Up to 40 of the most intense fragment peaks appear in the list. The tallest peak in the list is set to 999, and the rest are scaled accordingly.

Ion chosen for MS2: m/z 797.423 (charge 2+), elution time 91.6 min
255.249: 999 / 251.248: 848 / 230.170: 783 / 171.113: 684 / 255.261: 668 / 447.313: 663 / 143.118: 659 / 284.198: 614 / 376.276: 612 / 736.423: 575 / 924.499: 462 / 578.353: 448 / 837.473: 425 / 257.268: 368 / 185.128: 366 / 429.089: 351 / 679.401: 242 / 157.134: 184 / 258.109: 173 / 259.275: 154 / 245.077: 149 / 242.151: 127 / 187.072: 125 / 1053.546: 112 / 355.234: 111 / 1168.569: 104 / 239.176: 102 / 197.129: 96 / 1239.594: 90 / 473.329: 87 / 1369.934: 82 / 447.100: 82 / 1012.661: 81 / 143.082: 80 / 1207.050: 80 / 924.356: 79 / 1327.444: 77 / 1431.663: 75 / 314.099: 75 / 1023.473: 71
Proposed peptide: GILAADESTGTMAK[+229.1629], 0.99
PTMs: a TMT 6/10/11-plex tag on K14; Calculated monoisotopic mass: 1592.8283 Da; Order taken from the database: G1-I2
Marked peaks:
376.276  y1
447.313  y2
578.353  y3
679.401  y4
736.423  y5
837.473  y6
924.499  y7
1053.546  y8
1168.569  y9
171.113  b2
284.198  b3
355.234  b4
143.118  a2
143.082  internal-AA
157.134  internal-LA-CO
185.128  internal-LA
187.072  internal-AD
245.077  internal-DE
258.109  internal-AAD
230.170  cleaved tag

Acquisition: The sample derives from Cyprinodon variegatus. Sample details: run type: fraction series; material: liver; sex: male; TMT mix: 5 ethinyl estradiol 100 ng/L pools and 5 solvent control (DMSO) pools; time: 7 days exposure. Proteolysis was carried out with trypsin. These spectra were measured on LTQ Orbitrap Elite.